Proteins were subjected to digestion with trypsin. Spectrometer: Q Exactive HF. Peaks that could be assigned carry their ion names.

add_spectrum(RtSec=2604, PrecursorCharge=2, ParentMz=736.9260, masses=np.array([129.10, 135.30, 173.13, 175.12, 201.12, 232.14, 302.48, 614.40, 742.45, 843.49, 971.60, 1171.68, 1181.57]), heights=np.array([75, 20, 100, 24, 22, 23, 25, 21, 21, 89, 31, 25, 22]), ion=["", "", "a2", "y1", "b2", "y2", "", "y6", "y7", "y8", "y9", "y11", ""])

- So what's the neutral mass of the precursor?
  The neutral mass is 1471.837 Da, from (m/z − 1.00728) × 2.

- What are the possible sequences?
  {"SLTAEKTQALVVGR": "confident"}

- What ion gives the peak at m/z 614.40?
  m/z 614.40 represents y6, namely the last 6 residues (ALVVGR), charge 1+.